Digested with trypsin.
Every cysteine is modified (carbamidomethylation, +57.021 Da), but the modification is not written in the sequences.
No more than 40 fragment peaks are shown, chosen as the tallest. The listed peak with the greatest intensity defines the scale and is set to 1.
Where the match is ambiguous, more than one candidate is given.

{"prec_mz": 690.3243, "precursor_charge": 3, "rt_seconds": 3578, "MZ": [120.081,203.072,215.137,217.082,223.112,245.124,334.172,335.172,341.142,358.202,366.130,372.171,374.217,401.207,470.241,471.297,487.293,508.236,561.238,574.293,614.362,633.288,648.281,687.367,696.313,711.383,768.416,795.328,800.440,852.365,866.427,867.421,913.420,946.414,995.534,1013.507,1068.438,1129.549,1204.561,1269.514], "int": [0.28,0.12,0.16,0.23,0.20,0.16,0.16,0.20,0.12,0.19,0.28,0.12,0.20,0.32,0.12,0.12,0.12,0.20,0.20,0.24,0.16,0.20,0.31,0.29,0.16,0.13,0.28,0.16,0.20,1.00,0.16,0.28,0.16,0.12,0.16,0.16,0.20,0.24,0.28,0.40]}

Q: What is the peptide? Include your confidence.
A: SEIPFLISDSQGFSCPER - 99%

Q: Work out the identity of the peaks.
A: 401.207: y3; 561.238: y4; 648.281: y5; 795.328: y6; 852.365: y7; 1269.514: y11; 217.082: b2; 574.293: b5; 687.367: b6; 800.440: b7; 245.124: PF internal; 471.297: IPFL internal; 120.081: Imm-F